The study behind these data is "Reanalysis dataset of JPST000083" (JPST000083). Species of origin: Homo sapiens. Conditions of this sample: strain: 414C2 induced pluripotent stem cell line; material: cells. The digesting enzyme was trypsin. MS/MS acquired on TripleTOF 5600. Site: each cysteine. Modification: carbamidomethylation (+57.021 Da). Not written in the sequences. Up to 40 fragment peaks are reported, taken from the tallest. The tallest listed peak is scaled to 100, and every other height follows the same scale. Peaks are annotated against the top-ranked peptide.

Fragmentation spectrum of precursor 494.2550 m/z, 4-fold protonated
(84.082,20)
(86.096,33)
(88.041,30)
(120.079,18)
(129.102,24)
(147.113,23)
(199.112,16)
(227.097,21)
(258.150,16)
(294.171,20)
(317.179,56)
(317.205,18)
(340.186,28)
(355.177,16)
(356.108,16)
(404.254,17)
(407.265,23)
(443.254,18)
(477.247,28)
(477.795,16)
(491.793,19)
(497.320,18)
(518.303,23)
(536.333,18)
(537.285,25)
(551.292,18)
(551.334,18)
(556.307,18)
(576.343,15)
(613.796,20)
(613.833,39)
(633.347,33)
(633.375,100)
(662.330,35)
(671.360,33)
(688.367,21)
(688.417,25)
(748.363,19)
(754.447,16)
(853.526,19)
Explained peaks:
147.113,y1 +K
407.265,y3 +LF
317.179,y5++ +PE
443.254,b4
754.447,b7 +PTI
853.526,b8 +V
556.307,b10++ +EE
129.102,y1-H2O
518.303,y4-H2O
662.330,b12-H2O++
340.186,int(PEL)
84.082,K-NH3 immonium
86.096,L/I immonium
120.079,F immonium
Putative peptide: KEGKPTIVEEDDPELFK - highly likely
Mods: none; Precursor error: -4.3 ppm; Matched intensity: 36%; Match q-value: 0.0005; Source protein: DnaJ homolog subfamily C member 8 (DNAJC8, O75937); Location: 143-159; Observed mass: 1972.991 Da; Residues whose order the peaks leave open: K1-K4, P5-I7, P13-E14, L15-F16